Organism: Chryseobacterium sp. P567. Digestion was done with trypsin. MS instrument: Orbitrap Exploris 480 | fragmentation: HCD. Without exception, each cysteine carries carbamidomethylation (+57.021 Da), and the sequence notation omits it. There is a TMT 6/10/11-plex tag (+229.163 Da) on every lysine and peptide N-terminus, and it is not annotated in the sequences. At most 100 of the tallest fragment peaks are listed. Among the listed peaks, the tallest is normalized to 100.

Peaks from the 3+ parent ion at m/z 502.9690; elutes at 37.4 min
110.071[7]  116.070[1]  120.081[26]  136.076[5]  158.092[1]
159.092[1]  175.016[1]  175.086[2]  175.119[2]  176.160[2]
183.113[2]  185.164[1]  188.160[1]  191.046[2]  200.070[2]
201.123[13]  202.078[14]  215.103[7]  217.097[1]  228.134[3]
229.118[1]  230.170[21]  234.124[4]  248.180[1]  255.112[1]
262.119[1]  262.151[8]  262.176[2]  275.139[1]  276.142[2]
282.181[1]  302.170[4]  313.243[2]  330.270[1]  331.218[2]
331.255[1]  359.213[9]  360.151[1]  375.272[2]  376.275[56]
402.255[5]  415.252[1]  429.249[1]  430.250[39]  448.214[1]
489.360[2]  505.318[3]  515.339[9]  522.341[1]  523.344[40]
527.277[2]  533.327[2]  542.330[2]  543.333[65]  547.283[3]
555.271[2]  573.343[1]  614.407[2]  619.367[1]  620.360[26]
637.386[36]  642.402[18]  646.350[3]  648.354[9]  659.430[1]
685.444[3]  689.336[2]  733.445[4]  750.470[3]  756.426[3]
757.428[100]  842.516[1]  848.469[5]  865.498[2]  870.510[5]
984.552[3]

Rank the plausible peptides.
EAIVDINFK (99%)

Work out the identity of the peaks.
120.081 imm F | 201.123 int. DI-CO | 215.103 int. VD | 228.134 int. IN | 229.118 int. DI | 230.170 intact tag | 234.124 int. NF-CO | 262.119 int. NF | 262.176 y2++ | 331.218 a1 | 359.213 b1 | 376.275 y1 | 402.255 a2 | 430.250 b2 | 515.339 a3 | 523.344 y2 | 543.333 b3 | 614.407 a4 | 620.360 y3-NH3 | 637.386 y3 | 642.402 b4 | 733.445 y4-NH3 | 750.470 y4 | 757.428 b5 | 842.516 a6 | 848.469 y5-NH3 | 865.498 y5 | 870.510 b6 | 984.552 b7

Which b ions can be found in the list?
b1, b2, b3, b4, b5, b6 and b7.

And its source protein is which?
Small ribosomal subunit protein bS1 (EG352_22115, A0A1Z3VXW2, Chryseobacterium indologenes), residues 69 to 77 (shared; other genes: 3).

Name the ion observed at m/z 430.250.
m/z 430.250 is assigned as b2, that is, the first 2 residues (EA), charge 1+.

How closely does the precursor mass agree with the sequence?
The error is -0.5 ppm relative to the theoretical m/z of 502.9693.